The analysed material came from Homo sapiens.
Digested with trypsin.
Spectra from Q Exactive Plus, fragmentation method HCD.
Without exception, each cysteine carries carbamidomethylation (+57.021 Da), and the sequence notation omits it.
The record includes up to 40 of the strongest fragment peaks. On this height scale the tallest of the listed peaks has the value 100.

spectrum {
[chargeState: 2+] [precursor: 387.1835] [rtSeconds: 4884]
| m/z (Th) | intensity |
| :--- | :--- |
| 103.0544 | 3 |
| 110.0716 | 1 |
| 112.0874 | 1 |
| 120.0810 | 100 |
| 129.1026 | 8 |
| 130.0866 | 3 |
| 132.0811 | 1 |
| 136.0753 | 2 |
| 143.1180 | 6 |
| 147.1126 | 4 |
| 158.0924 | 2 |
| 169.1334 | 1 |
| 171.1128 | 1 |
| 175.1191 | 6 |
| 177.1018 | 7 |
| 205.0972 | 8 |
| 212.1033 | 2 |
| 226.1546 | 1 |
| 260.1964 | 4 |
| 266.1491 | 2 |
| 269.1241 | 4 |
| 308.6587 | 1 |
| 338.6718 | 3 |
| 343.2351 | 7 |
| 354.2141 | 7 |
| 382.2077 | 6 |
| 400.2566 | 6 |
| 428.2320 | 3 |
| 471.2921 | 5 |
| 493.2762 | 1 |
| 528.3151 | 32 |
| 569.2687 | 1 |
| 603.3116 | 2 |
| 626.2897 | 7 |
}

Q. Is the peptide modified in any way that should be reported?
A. Yes; phosphorylation on T5.

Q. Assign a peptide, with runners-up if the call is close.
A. FGAGT[Phospho]LK, very high

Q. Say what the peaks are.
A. 120.0810 (Imm-F) | 129.1026 (y1-H2O) | 130.0866 (y1-NH3) | 147.1126 (y1) | 177.1018 (a2) | 205.0972 (b2) | 260.1964 (y2) | 343.2351 (y3-H3PO4) | 400.2566 (y4-H3PO4) | 471.2921 (y5-H3PO4) | 528.3151 (y6-H3PO4) | 569.2687 (y5) | 626.2897 (y6)

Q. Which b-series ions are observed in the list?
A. b2.

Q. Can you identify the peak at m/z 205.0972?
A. That peak, m/z 205.0972, is b2: the first 2 residues (FG), charge 1+.

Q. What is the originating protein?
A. Rab-like protein 3 (RABL3, Q5HYI8), residues 225 to 231.

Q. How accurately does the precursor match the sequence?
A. Theoretical m/z = 387.1833, thus error = +0.5 ppm.